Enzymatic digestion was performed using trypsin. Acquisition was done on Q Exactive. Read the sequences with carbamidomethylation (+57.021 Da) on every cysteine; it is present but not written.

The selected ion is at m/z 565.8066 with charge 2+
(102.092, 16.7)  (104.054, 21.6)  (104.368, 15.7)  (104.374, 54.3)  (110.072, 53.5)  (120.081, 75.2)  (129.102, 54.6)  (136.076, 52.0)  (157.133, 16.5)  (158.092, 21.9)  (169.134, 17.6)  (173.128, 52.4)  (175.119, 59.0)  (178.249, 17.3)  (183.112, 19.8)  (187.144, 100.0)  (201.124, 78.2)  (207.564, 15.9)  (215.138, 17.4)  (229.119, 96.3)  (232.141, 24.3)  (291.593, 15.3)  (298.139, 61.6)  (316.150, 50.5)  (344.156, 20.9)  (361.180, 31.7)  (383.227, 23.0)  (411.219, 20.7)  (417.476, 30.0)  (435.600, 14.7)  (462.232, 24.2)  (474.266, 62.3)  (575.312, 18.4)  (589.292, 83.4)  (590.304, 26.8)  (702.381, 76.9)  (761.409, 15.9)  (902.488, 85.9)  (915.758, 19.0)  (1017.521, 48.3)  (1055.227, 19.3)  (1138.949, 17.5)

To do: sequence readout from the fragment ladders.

At charge 2+, a precursor m/z of 565.8066 gives a neutral mass of 1129.599 Da.

With water plus a proton (19.018) as the starting point, the y ladder from the C-terminus reads:
y1 175.119: +156.101 = R
y2 232.141: +57.022 = G
y3 361.180: +129.039 = E
y4 474.266: +113.086 = L/I
y5 589.292: +115.026 = D
y6 702.381: +113.089 = L/I
y8 902.488: +200.107 = a gap that may be L/I + S, or T + V (this step gives no order)
y9 1017.521: +115.033 = D
Mass difference, last y ion to MH+: 113.08 = L/I

b ions read from the N-terminal end; the starting point is a proton (1.007):
b2 229.119: +228.112 = a gap that may be D + L/I, or E + V, or M + P (this step gives no order)
b3 316.150: +87.031 = S

The complement of y 702.381 lies 113.08 from b 316.150: L/I

Record: peptide IDSLLDIEGR, matched; mass 1129.598 Da, calculated. Telling L from I takes more than these masses.

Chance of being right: 0.99
Peak assignments: y_1-17 = 158.09, y_1 = 175.12, a_2 = 201.12, b_2 = 229.12, y_2 = 232.14, b_3-18 = 298.14, b_3 = 316.15, y_3-17 = 344.16, y_3 = 361.18, b_4-18 = 411.22, y_4 = 474.27, y_5 = 589.29, y_6 = 702.38, y_8 = 902.49, y_9 = 1017.52